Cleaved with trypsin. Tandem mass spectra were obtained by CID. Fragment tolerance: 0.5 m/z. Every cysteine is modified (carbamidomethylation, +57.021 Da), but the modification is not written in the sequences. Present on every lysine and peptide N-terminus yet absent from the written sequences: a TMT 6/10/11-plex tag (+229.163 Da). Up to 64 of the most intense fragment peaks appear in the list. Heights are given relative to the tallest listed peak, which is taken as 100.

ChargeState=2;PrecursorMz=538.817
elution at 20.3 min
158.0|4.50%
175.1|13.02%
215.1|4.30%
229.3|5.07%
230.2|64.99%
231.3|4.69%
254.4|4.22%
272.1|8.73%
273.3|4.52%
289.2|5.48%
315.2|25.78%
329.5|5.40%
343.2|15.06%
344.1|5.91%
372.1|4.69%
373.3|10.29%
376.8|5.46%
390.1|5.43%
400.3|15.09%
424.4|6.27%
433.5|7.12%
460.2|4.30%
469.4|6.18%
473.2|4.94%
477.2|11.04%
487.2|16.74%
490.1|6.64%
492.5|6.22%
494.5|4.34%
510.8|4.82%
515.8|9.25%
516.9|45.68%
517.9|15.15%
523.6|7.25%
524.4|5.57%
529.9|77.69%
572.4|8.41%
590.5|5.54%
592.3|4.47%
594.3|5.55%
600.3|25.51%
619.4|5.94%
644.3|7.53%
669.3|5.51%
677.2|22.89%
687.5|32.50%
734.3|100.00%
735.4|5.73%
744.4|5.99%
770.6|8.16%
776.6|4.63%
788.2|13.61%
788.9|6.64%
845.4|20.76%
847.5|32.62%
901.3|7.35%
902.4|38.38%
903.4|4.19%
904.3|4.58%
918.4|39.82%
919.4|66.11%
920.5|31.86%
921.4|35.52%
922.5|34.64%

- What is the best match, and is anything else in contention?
  IGSLSTGGR
P(correct): 99%

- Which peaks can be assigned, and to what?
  {"y1": 175.1, "y3": 289.2, "y4": 390.1, "y5": 477.2, "y7": 677.2, "y8": 734.3, "b1": 343.2, "b2": 400.3, "b3": 487.2, "b4": 600.3, "b5": 687.5, "b6": 788.2, "b7": 845.4, "b8": 902.4, "y1-NH3": 158.0, "y3-NH3": 272.1, "y4-NH3": 373.3, "y5-NH3": 460.2, "b5-H2O": 669.3, "b6-H2O": 770.6, "a1": 315.2, "a4 or y6-H2O": 572.4, "parent-H2O^2+": 529.9, "y8 M+1": 735.4, "b8 M+1": 903.4}

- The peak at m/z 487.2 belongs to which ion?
  Ion: b3. m/z: 487.2. Corresponds to the first 3 residues (IGS), charge 1+.

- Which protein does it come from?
  Eukaryotic translation initiation factor 2 subunit 3B (EIF2S3B, Q2VIR3, Homo sapiens), residues 408 to 416; number of other genes with the same peptide: 3.

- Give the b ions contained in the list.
  b1, b2, b3, b4, b5, b6, b7 and b8.